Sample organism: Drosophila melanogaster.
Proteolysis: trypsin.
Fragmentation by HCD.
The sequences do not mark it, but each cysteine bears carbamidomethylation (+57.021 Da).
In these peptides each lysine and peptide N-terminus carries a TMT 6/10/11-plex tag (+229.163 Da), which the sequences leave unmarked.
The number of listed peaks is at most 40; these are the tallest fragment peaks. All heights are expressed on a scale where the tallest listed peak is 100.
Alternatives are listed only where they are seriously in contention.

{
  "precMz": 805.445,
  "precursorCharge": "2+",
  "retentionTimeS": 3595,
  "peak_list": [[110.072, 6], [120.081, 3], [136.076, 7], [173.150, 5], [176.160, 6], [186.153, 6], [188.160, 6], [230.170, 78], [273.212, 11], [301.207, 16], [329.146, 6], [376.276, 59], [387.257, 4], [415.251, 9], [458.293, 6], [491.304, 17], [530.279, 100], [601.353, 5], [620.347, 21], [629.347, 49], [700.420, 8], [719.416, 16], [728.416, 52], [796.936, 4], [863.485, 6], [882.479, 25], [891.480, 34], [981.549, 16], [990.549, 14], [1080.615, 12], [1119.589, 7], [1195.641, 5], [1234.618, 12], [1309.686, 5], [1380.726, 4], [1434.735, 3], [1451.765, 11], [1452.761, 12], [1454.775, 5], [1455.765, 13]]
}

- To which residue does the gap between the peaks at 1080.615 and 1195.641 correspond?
  Observed difference: 115.026. Matching residue: aspartate (D). Residue mass: 115.027.

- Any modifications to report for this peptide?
  None.

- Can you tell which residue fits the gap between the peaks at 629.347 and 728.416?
  The difference is 99.069, which corresponds to valine (V), residue mass 99.068.

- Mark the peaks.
  530.279 is b3; 230.170 is intact tag; 376.276 is y1; 728.416 is b5; 629.347 is b4; 891.480 is b6; 882.479 is y5; 620.347 is y3; 491.304 is y2; 719.416 is y4; 981.549 is y6; 301.207 is b1; 990.549 is b7; 1080.615 is y7; 1234.618 is b9; 273.212 is a1; 415.251 is b2; 700.420 is a5; 1119.589 is b8; 136.076 is immonium Y; 863.485 is a6; 329.146 is internal NDV; 601.353 is a4; 1309.686 is y9; 1195.641 is y8; 796.936 is prec-17^2+; 387.257 is a2

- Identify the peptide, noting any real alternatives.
  1. ANDVVYVEDK: 0.99